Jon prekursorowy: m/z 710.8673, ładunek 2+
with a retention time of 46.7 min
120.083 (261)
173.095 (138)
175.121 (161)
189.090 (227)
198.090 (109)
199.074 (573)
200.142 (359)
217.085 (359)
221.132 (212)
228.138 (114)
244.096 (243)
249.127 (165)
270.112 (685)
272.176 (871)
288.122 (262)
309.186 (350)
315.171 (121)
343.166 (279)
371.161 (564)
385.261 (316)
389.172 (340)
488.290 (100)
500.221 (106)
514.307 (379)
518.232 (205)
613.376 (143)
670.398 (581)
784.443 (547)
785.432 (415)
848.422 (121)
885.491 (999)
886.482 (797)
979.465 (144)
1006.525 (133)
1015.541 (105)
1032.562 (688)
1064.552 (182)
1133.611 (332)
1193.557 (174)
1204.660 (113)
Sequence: DTATFTNGVEIPR - almost certain, 99%
Precursor mass error: +14.5 ppm
Intensity explained: 71%
Fragment ions: 120.08 (F immonium); 173.10 (internal TA); 175.12 (y1+); 189.09 (a2+); 199.07 (b2-H2O+); 217.09 (b2+); 221.13 (internal TF-CO); 249.13 (internal TF); 270.11 (b3-H2O+); 272.18 (y2+); 288.12 (b3+); 371.16 (b4-H2O+); 385.26 (y3+); 389.17 (b4+); 514.31 (y4+); 518.23 (b5-H2O+); 613.38 (y5+); 670.40 (y6+); 784.44 (y7+); 885.49 (y8+); 1015.54 (y9-NH3+); 1032.56 (y9+); 1133.61 (y10+); 1204.66 (y11+)

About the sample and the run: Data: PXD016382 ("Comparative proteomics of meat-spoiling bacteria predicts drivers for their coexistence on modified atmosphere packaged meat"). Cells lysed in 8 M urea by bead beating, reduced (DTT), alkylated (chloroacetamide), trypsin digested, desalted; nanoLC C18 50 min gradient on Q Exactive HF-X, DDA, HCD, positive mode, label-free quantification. Enzyme: trypsin. Spectra were recorded on Q Exactive HF-X using HCD fragmentation.